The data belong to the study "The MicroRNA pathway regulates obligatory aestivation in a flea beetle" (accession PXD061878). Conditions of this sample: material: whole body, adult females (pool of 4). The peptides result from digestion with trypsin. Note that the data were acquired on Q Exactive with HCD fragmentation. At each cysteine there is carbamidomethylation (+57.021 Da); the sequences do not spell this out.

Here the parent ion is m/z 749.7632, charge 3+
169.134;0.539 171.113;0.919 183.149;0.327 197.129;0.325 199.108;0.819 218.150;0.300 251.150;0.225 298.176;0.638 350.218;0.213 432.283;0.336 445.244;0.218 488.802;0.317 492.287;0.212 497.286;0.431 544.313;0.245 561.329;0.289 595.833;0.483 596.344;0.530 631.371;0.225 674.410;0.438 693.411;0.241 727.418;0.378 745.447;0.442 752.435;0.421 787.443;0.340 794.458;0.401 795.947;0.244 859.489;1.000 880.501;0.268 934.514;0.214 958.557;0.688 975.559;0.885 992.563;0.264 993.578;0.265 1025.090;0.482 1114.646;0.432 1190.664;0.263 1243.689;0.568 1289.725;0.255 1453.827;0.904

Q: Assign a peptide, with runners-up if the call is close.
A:
  TPVFVLHPIEGVVNALETLAK (confident, 99%)

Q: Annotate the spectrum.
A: internal PV-28 = 169.13; a2 = 171.11; internal PV = 197.13; b2 = 199.11; y2 = 218.15; internal LH = 251.15; b3 = 298.18; internal VLH = 350.22; y4 = 432.28; b4 = 445.24; internal FVLH = 497.29; b5 = 544.31; y5 = 561.33; b11^2 = 595.83; y6 = 674.41; internal PVFVLH = 693.41; y14^2 = 727.42; y7 = 745.45; b15^2 = 787.44; b7 = 794.46; y15^2 = 795.95; y8 = 859.49; y9 = 958.56; y18^2 = 975.56; y19^2 = 1025.09; y11 = 1114.65; b11 = 1190.66; y12 = 1243.69; b12 = 1289.73; y14 = 1453.83

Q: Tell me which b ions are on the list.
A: b2, b3, b4, b5, b7, b11, b12 and b15.

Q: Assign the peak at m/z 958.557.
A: The ion y9 accounts for m/z 958.557: the last 9 residues (VNALETLAK), charge 1+.

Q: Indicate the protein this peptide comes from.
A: Fatty acid synthase (PSYICH_LOCUS15116, A0A9P0DBQ1), residues 2127 to 2147.

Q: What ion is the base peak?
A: That's y8 at m/z 859.489, in other words the last 8 residues (NALETLAK), charge 1+.